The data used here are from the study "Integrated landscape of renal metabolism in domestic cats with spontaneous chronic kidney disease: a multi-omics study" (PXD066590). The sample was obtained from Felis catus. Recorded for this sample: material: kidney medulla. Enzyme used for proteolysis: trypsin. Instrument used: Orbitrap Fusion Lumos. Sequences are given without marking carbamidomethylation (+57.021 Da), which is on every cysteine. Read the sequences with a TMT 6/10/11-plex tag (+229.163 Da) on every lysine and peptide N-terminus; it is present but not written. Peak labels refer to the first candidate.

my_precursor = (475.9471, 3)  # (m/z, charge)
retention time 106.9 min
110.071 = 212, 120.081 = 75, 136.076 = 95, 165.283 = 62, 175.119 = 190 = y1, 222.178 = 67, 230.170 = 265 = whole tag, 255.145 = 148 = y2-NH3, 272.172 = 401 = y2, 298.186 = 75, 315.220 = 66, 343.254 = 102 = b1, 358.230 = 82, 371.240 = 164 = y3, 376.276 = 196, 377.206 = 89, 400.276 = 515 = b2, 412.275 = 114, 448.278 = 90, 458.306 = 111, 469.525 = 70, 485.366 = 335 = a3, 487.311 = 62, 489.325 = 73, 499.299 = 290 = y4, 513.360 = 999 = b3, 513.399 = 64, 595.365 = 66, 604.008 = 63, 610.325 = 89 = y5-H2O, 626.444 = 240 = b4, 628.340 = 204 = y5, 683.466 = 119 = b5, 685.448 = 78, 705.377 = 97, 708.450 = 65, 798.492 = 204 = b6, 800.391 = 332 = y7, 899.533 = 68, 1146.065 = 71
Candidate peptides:
- LGLLGDEQVPR: 99%
Modifications: only the fixed ones; Calculated mass: 1424.8190 Da; Backbone bonds with an ion: 10 of 10; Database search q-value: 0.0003; Order not shown by the fragments: none